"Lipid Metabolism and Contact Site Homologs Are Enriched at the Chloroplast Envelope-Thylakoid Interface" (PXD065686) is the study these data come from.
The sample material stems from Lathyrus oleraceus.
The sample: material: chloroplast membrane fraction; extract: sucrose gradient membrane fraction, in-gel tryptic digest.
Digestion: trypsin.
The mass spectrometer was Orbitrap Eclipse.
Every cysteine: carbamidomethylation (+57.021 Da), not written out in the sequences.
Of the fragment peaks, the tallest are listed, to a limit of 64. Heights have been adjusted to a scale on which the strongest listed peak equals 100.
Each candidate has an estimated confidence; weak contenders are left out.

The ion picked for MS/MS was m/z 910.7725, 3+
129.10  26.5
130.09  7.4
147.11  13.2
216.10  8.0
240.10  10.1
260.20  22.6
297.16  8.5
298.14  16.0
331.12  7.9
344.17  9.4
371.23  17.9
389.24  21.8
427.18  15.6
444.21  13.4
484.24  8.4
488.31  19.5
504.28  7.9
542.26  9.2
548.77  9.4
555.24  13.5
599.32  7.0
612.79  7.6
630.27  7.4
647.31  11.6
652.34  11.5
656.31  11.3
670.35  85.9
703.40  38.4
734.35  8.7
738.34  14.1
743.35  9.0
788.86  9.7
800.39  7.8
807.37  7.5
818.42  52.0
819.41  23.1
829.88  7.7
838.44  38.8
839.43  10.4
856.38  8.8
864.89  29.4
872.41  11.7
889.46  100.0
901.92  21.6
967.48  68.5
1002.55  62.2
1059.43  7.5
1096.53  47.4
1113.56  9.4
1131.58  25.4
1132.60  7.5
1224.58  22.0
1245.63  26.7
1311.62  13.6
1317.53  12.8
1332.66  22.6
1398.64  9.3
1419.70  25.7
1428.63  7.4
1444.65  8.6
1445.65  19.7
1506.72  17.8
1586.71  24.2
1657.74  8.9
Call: KPAQSSAPAEEQSSSNELADSQVELK
Probability: 0.99
Molecular formula: C112H184N32O47
Share of listed intensity explained: 78%
Taxon: Pisum sativum
Neutral mass: 2729.296 Da
Residues the ladder does not order: K1-S6, P8-A9, S21-Q22
Fragment annotation: 129.10 y1-H2O, 130.09 y1-NH3, 147.11 y1, 216.10 internal QS, 260.20 y2, 297.16 internal PAQ, 298.14 internal PAE, 331.12 internal SNE, 371.23 y3-H2O, 389.24 y3, 427.18 internal PAEE, 444.21 internal SNEL, 484.24 b10++, 488.31 y4, 542.26 internal PAQSSA, 548.77 b11++, 555.24 internal PAEEQ, 599.32 b6, 612.79 b12++, 647.31 b13-H2O++, 652.34 b7-H2O, 656.31 b13++, 670.35 b7, 703.40 y6, 818.42 y7, 838.44 b9, 864.89 b17++, 889.46 y8, 967.48 b10, 1002.55 y9, 1096.53 b11, 1131.58 y10, 1224.58 b12, 1245.63 y11, 1311.62 b13, 1332.66 y12, 1398.64 b14, 1419.70 y13, 1506.72 y14